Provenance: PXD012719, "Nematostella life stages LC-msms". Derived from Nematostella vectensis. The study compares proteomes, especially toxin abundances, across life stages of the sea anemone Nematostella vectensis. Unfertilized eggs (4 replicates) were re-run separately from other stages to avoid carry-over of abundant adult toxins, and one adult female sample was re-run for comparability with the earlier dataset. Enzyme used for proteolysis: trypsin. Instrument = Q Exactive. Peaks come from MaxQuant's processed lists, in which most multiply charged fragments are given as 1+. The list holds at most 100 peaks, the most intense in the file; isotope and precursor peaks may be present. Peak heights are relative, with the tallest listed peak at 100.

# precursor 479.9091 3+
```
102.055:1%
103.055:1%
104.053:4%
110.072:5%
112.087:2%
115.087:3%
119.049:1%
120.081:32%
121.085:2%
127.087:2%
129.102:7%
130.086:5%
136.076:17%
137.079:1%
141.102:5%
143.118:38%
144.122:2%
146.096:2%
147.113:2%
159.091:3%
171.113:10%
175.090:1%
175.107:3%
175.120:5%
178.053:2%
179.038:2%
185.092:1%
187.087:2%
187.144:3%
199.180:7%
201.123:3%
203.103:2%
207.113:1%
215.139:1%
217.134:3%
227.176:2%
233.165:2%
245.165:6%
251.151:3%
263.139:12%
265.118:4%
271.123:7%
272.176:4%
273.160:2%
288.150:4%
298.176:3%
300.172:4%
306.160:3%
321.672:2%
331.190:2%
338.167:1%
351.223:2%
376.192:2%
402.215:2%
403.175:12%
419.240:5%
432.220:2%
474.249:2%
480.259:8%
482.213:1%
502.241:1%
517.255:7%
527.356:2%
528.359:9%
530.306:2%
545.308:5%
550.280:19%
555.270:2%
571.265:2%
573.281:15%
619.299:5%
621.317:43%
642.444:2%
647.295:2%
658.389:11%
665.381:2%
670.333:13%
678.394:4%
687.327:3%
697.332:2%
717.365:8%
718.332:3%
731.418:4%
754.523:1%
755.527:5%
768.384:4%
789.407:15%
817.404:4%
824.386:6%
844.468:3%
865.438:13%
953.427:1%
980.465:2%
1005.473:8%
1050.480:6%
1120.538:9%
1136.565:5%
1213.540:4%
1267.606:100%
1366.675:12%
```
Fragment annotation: 263.139 [y2 +PF] | 419.240 [y3 +R] | 550.280 [y4 +M] | 621.317 [y5 +A] | 768.384 [y6 +F] | 865.438 [y7 +P] | 980.465 [y8 +D] | 1136.565 [y9 +R] | 1267.606 [y10 +M] | 1366.675 [y11 +V] | 171.113 [b2 +AV] | 573.281 [b5 +MRD] | 670.333 [b6 +P] | 817.404 [b7 +F] | 402.215 [y3-NH3] | 555.270 [b5-H2O] | 143.118 [a2] | 789.407 [a7] | 288.150 [MR internal] | 403.175 [MRD internal] | 502.241 [VMRD internal] | 104.053 [Imm-M] | 112.087 [Imm-R-NH3] | 120.081 [Imm-F] | 121.085 [Imm-F+i] | 144.122 [a2+i]
Proposed sequence: AVMRDPFAMRPF
Match confidence: confident, 99%
PTMs: none; Molecular formula: C65H100N18O15S2; Calculated monoisotopic mass: 1436.7057 Da; Bond coverage: 10 of 11; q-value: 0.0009; Measured neutral mass: 1436.705 Da; Peptide ends: one end was not made by the enzyme; Order not shown by the fragments: P11-F12